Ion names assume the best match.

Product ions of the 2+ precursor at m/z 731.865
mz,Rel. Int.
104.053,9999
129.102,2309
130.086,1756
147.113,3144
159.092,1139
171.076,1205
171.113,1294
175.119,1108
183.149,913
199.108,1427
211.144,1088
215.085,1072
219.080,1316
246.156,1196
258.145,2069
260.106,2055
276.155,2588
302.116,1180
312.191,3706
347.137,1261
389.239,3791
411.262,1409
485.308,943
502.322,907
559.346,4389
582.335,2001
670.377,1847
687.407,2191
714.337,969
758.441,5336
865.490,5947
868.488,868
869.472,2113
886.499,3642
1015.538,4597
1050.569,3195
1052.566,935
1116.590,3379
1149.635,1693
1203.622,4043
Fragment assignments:
147.113	y1 +K
276.155	y2 +E
389.239	y3 +L
502.322	y4 +L
559.346	y5 +G
687.407	y6 +Q
758.441	y7 +A
886.499	y8 +Q
1015.538	y9 +E
1116.590	y10 +T
1203.622	y11 +S
260.106	b3 +AGM
347.137	b4 +S
129.102	y1-H2O
130.086	y1-NH3
258.145	y2-H2O
670.377	y6-NH3
868.488	y8-H2O
869.472	y8-NH3
171.113	internal GL
219.080	internal MS
104.053	Imm-M
Sequence: AGMSTEQAQGLLEK (very high)
Chemical formula: C60H103N17O23S
Bonds covered: 11 of 13
Protein: DSBA-like thioredoxin domain-containing protein (GSTK1, A0ABI7Y9V5)
Location: 145-158
Taxon: Felis catus

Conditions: organism=Felis catus. Recorded for this sample: strain: domestic short hair; material: kidney; health: AA amyloidosis with renal failure; setting: animal shelter. Cleavage enzyme: trypsin. Spectra were acquired by HCD fragmentation; the instrument was Q Exactive.